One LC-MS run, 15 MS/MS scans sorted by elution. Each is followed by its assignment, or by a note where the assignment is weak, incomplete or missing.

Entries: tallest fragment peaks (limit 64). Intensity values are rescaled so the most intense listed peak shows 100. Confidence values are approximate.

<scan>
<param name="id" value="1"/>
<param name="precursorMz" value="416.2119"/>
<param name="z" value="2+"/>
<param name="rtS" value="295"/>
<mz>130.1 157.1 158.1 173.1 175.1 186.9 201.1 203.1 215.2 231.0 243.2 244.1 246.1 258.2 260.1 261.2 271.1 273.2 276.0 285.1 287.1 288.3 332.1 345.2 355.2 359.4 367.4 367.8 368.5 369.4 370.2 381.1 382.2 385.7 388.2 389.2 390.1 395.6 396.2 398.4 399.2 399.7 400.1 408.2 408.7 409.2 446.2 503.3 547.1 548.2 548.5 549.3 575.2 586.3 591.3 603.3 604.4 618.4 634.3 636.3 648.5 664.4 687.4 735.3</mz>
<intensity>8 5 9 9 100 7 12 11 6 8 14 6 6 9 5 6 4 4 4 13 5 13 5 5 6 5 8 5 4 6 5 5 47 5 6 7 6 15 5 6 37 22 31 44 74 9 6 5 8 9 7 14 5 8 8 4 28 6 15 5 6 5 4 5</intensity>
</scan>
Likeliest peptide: no confident match
Precursor neutral mass: 830.409 Da

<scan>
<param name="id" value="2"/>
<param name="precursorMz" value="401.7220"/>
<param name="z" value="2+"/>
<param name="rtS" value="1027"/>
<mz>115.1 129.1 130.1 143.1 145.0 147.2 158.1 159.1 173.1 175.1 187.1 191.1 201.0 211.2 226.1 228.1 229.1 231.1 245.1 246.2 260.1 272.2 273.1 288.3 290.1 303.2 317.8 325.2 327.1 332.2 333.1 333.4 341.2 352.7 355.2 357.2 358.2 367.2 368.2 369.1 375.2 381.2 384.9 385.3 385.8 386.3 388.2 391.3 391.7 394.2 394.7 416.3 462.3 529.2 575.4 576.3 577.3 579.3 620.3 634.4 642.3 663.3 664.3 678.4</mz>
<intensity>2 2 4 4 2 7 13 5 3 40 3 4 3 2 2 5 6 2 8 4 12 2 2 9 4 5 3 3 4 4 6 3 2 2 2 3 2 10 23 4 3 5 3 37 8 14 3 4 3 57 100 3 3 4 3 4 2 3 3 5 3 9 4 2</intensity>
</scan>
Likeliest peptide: no peptide assigned
Precursor neutral mass: 801.429 Da

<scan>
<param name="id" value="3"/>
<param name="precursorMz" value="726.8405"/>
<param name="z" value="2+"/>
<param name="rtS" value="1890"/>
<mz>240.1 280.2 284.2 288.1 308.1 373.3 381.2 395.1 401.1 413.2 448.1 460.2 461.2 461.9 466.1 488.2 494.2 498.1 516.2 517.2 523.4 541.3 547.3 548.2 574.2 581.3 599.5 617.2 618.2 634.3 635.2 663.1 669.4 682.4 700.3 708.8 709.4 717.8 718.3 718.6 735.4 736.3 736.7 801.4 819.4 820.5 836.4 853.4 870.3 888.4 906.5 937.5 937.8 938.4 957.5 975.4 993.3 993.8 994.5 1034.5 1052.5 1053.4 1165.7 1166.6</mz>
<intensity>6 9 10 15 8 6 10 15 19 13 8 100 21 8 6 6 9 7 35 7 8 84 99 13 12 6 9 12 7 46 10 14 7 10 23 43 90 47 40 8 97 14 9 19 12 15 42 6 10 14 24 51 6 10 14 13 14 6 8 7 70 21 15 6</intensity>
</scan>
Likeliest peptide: none found
Precursor neutral mass: 1451.666 Da

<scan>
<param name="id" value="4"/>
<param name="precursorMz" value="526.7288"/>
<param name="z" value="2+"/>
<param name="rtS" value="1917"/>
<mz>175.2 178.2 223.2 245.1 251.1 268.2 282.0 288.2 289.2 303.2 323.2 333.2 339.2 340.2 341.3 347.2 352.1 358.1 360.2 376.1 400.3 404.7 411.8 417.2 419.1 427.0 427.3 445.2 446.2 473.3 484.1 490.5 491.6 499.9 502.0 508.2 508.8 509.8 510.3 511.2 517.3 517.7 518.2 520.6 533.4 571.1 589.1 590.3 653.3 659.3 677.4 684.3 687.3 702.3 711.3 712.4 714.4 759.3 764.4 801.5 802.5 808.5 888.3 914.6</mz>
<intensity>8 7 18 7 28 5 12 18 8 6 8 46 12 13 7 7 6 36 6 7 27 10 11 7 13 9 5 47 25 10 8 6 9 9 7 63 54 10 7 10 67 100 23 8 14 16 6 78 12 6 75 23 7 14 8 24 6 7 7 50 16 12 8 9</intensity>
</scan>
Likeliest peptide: EDMSGSLGEK
How sure: very high
Monoisotopic mass: 1051.4492 Da | Intensity explained: 42% | Backbone bonds with an ion: 6 of 9 | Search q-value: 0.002 | Protein match: 3-dehydroquinate dehydratase (AB1Y20_002462, A0AB34J953) | Precursor neutral mass: 1051.443 Da
Peak identities:
- b2, 245.1
- y3, 333.2
- y7^2, 339.2
- b3-18, 358.1
- b3, 376.1
- y8^2, 404.7
- b4-18, 445.2
- y4, 446.2
- p-18^2, 517.7
- y5, 533.4
- b6-18, 589.1
- y6, 590.3
- y7-18, 659.3
- y7, 677.4
- b7-18, 702.3
- b8-18, 759.3
- y8, 808.5
- b9-18, 888.3

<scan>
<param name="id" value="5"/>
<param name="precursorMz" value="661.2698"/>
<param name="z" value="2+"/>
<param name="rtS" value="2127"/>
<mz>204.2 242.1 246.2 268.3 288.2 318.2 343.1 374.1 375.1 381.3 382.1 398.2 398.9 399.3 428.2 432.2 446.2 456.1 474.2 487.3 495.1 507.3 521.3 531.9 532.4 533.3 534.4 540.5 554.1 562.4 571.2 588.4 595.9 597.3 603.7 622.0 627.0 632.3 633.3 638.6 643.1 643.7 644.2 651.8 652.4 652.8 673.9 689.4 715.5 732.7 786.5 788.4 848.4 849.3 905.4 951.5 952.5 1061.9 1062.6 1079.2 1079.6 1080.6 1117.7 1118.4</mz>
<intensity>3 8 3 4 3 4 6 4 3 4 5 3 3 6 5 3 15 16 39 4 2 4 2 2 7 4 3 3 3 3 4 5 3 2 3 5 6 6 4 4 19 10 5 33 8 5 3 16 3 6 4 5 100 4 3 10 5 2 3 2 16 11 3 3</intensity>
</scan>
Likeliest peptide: MGEGVPEDEC(cam)AK
How sure: high
Monoisotopic mass: 1320.5326 Da | Intensity explained: 44% | Backbone bonds with an ion: 4 of 11 | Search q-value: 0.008 | Protein match: Peroxiredoxin-like 2 activated in M-CSF stimulated monocytes (AB1Y20_010840, A0AB34ISF7) | Precursor neutral mass: 1320.525 Da
Peak identities:
- b3, 318.2
- a5, 446.2
- b5-18, 456.1
- b5, 474.2
- y4, 507.3
- b6, 571.2
- p-18^2, 651.8
- y7, 848.4
- y7 13C, 849.3

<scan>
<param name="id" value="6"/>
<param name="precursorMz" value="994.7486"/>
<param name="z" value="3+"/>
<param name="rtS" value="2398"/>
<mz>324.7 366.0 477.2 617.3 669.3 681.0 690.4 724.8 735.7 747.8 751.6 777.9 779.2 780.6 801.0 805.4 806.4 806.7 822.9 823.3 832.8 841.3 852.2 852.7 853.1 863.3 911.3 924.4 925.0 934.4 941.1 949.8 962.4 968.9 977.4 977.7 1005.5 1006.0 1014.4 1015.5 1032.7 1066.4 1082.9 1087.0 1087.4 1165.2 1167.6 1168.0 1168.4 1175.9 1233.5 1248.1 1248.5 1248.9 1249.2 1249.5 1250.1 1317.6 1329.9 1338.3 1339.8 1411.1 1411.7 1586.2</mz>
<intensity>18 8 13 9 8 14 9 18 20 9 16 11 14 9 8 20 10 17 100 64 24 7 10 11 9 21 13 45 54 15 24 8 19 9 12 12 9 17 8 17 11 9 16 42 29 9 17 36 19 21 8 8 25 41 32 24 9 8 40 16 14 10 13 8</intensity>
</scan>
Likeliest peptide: unknown
Precursor neutral mass: 2981.224 Da

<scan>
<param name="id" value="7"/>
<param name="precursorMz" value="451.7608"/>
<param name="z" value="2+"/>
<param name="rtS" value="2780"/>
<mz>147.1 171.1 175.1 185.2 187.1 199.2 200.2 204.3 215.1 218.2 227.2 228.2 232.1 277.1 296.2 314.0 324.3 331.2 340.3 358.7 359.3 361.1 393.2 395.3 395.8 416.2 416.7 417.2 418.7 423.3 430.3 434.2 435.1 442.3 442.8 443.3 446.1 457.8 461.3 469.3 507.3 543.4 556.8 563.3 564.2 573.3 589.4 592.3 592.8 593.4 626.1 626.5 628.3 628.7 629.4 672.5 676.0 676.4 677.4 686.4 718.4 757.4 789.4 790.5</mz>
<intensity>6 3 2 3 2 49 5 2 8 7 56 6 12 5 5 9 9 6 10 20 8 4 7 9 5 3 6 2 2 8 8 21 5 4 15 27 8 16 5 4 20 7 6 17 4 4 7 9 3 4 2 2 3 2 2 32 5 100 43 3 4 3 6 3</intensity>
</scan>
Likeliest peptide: LLLESEAK
How sure: high
Monoisotopic mass: 901.5120 Da | Intensity explained: 52% | Backbone bonds with an ion: 6 of 7 | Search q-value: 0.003 | Protein match: Glycolipid transfer protein domain-containing protein (AB1Y20_016312, A0AB34IEV3) | Precursor neutral mass: 901.507 Da
Peak identities:
- y1, 147.1
- a2, 199.2
- y2, 218.2
- b2, 227.2
- b3, 340.3
- y7^2, 395.3
- y4-18, 416.2
- y4, 434.2
- y4 13C, 435.1
- p-18^2, 442.8
- b4, 469.3
- y5, 563.3
- y5 13C, 564.2
- y6, 676.4
- y6 13C, 677.4
- y7, 789.4
- y7 13C, 790.5

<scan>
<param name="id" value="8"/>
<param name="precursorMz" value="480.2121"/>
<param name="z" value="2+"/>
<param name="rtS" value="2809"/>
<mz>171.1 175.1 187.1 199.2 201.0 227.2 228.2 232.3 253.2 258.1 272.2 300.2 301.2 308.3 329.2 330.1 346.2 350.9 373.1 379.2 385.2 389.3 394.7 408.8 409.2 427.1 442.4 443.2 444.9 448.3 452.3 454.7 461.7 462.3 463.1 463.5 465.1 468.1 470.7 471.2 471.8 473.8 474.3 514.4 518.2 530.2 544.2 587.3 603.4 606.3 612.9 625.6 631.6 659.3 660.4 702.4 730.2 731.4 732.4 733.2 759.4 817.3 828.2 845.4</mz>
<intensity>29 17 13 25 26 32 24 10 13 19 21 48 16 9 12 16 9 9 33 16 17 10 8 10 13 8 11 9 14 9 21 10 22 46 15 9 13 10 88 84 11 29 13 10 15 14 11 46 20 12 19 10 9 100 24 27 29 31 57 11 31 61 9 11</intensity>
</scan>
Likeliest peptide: AADDPWER
How sure: moderate
Precursor neutral mass: 958.410 Da
Peak identities:
- y1, 175.1
- b3, 258.1
- b4, 373.1
- y7^2, 444.9
- p-18^2, 470.7
- y4, 587.3
- y5, 702.4
- y6, 817.3

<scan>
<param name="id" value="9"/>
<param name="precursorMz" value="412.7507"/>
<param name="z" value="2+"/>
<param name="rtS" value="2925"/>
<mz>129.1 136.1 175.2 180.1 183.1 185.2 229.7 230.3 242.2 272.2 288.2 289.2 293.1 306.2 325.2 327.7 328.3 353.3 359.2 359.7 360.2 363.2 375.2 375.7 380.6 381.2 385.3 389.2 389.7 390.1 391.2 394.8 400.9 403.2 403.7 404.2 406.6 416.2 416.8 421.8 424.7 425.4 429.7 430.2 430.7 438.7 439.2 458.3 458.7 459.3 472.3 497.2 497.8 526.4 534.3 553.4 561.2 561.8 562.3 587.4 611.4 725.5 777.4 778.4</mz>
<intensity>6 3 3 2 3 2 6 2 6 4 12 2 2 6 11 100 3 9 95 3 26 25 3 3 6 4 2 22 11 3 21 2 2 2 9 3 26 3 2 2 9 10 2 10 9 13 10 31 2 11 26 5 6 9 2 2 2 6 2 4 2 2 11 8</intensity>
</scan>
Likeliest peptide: no peptide assigned
Precursor neutral mass: 823.487 Da

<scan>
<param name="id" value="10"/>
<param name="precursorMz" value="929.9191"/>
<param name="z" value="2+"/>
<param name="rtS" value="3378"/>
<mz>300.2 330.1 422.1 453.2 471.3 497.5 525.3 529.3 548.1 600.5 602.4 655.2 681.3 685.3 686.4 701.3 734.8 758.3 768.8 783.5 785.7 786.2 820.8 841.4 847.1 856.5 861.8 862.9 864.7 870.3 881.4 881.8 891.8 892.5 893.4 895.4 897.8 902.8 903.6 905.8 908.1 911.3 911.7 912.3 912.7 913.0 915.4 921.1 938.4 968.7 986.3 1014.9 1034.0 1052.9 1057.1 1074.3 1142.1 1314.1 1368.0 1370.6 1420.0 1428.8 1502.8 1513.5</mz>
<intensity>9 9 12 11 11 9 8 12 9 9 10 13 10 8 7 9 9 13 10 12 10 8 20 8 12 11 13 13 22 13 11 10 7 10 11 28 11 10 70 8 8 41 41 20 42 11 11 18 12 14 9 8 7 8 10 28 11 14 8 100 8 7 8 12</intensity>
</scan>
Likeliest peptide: no reliable match
Precursor neutral mass: 1857.824 Da

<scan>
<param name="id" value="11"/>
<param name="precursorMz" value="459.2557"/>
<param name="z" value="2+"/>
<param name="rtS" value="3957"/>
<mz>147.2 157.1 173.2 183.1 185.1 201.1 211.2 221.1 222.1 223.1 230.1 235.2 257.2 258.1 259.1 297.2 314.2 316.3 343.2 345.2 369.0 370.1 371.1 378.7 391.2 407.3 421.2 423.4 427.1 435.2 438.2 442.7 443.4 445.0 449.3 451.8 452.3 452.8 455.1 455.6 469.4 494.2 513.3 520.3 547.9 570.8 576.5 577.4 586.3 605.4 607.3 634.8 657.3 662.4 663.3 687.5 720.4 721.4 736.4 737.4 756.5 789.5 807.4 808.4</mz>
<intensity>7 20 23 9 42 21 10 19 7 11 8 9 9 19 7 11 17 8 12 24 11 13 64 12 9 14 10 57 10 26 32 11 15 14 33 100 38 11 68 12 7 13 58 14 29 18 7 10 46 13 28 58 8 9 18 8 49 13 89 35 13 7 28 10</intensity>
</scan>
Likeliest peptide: none found
Precursor neutral mass: 916.497 Da

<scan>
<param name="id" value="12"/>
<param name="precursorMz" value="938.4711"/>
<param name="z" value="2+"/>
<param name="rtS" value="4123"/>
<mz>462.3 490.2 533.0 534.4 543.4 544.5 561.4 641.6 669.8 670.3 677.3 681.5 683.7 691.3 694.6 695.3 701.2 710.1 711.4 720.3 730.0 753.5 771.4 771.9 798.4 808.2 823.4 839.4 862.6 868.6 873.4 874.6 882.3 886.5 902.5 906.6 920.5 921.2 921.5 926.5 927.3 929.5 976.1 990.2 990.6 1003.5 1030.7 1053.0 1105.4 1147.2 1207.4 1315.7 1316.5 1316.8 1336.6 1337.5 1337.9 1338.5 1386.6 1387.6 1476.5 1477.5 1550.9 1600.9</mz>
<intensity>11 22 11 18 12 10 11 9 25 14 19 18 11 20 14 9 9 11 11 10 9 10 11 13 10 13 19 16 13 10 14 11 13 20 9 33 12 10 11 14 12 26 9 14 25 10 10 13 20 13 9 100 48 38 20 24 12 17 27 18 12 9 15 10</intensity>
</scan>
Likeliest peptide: no confident match
Precursor neutral mass: 1874.928 Da

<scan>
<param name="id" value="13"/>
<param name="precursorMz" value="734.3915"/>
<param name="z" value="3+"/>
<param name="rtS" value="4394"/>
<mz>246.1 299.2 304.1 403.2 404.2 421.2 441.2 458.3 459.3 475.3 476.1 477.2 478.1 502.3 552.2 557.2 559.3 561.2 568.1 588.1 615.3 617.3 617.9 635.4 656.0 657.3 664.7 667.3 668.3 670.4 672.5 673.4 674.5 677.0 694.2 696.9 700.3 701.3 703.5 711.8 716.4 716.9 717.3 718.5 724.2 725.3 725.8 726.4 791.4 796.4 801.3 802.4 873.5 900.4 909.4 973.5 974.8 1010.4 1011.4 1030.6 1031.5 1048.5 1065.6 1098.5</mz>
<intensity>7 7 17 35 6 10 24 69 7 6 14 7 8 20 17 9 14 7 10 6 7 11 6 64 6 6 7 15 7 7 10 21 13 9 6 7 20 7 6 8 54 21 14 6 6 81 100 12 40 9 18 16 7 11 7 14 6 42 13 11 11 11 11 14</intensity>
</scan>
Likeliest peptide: VLNAYLQAPQPSQPPPQPQK
How sure: high
Monoisotopic mass: 2200.1641 Da | Intensity explained: 13% | Backbone bonds with an ion: 6 of 19 | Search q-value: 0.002 | Protein match: Protein-serine/threonine phosphatase (AB1Y20_019400, A0AB34JUY4) | Precursor neutral mass: 2200.153 Da
Peak identities:
- y10^2, 552.2
- b5, 561.2
- y12-18^2, 656.0
- b6-17, 657.3
- y12^2, 664.7
- y6, 694.2
- b13-18^2, 696.9
- y13^2, 700.3
- y7, 791.4
- b8, 873.5
- b10, 1098.5

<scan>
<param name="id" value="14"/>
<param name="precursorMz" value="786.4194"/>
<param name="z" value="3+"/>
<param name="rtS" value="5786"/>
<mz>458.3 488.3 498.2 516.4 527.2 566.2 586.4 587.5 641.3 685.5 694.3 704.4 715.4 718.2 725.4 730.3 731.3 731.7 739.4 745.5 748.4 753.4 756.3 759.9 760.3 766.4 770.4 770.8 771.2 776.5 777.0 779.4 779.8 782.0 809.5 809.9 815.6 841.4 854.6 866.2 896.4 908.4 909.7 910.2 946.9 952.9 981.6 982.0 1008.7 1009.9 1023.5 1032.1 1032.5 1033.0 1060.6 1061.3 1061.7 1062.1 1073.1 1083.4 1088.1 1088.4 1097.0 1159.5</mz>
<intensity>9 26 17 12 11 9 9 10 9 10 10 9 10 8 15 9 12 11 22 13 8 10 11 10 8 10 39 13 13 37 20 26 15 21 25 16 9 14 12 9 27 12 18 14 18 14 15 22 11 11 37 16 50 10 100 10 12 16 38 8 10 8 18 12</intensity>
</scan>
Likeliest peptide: unknown
Precursor neutral mass: 2356.236 Da

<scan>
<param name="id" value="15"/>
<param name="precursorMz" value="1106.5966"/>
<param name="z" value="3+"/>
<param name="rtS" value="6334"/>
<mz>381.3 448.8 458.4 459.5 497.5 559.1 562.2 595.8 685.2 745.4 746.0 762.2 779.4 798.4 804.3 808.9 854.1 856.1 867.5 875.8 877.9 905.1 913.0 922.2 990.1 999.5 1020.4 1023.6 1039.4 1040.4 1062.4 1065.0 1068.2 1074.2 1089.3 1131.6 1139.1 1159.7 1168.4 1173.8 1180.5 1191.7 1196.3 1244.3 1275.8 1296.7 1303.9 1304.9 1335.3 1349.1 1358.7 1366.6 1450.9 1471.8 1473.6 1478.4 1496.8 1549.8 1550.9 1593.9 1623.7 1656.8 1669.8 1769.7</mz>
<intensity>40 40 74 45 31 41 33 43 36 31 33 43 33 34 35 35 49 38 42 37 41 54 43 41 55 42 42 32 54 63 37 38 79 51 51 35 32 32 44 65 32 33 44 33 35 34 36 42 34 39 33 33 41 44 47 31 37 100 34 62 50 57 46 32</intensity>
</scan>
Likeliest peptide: unidentified
Precursor neutral mass: 3316.768 Da

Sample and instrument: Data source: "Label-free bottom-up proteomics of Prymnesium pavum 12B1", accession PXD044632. Sample: Prymnesium parvum. Bottom-up label-free proteomics of the haptophyte alga Prymnesium parvum strain 12B1, aimed at finding tryptic peptides that confirm expression of the putative giant PKZILLA polyketide synthase proteins. One cell pellet was digested and injected three times as technical replicates. Recorded for this sample: strain: 12B1; material: lyophilized cell pellet; extract: tryptic peptides (urea/SDS lysate). Proteins were digested with trypsin. The peptide ions were fragmented by CID; the mass spectrometer was Orbitrap Fusion. MS2 resolution: low (0.5 m/z tolerance).